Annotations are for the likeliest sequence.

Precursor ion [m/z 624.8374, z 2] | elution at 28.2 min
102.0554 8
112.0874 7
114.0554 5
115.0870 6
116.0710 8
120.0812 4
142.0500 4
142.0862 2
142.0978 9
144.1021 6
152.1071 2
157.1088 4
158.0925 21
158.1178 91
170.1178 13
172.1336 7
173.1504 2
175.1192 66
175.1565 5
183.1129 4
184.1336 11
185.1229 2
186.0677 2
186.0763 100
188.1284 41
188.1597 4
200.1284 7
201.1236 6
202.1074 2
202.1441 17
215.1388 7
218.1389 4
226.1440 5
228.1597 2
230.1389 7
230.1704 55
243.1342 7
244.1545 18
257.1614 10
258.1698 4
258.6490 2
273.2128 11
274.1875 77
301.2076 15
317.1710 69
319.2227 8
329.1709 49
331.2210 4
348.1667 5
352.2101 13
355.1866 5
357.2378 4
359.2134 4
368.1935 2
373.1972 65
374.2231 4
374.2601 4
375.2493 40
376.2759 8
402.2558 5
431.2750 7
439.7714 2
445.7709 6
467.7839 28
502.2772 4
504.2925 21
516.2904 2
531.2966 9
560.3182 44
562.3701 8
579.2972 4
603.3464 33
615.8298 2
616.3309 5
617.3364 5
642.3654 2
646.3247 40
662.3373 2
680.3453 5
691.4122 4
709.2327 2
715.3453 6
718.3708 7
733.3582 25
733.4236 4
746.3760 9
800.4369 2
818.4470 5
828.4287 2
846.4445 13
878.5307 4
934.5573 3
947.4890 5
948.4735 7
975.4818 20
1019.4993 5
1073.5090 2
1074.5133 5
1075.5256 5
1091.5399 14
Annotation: 102.06 [immonium E]; 112.09 [immonium R-NH3]; 157.11 [y1-H2O]; 158.09 [y1-NH3]; 175.12 [y1]; 230.17 [tag ion]; 257.16 [y2-NH3]; 273.21 [a1]; 274.19 [y2]; 301.21 [b1]; 374.26 [a2]; 402.26 [b2]; 531.30 [b3]; 603.35 [y5]; 615.83 [precursor-H2O++]; 646.32 [b4]; 715.35 [b5-H2O]; 718.37 [y6]; 733.36 [b5]; 818.45 [a6]; 828.43 [b6-H2O]; 846.44 [b6]; 947.49 [a7]; 975.48 [b7]
Peptide call: [+229.1629]-ATEDSLEVR
Confidence in the match: secure, 99%
Mods: a TMT 6/10/11-plex tag on the N-terminus | Molecular formula: C49[13C]4H90N13[15N]O20 | Precursor error: +3.4 ppm | Intensity explained: 33% | Backbone bonds with an ion: 8 of 8 | Protein: Unconventional myosin-Ic (Myo1c, Q9WTI7) | Protein positions: 725-733 | Precursor neutral mass: 1247.660 Da | Peptide ends: one end was not made by the enzyme

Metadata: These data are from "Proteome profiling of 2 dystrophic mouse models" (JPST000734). Sample species: Mus musculus. Recorded for this sample: strain: C57BL/6 background; material: tibialis anterior muscle; health: mixed: healthy and Duchenne muscular dystrophy models; multiplexed genotypes: wild type, mdx, mdx52 (3 mice each); fraction: IEF fraction 21. Peptides were produced with trypsin as the protease. Instrument: Q Exactive, HCD.